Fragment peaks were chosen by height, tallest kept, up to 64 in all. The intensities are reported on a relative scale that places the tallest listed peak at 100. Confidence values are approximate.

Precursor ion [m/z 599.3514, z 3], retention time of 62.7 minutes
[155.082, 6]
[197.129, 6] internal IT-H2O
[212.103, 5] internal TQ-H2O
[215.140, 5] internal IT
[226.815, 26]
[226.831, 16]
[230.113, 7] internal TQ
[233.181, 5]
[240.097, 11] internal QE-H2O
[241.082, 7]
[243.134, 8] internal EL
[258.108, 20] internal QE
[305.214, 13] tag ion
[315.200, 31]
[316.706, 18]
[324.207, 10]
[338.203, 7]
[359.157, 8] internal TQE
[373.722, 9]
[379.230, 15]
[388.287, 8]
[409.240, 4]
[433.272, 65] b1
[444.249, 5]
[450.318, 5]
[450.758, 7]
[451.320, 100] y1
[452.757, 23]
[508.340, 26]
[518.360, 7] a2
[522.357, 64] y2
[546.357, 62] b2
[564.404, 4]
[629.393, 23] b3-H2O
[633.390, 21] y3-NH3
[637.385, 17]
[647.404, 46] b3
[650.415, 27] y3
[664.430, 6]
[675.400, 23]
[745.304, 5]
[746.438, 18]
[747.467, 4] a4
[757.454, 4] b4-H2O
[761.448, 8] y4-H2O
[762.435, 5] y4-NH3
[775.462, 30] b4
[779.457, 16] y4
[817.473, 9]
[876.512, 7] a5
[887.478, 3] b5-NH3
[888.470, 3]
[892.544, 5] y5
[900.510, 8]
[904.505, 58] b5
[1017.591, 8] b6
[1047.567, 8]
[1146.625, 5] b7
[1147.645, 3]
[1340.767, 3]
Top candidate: (tmtpro)-QITQELEQAK(tmtpro), probability 99%
PTMs: a TMTpro tag on the N-terminus and a TMTpro tag on K10 | Bond coverage: 9 of 9 | Order taken from the database: none

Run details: The proteins had been digested by trypsin. Spectra were acquired on Orbitrap Fusion Lumos.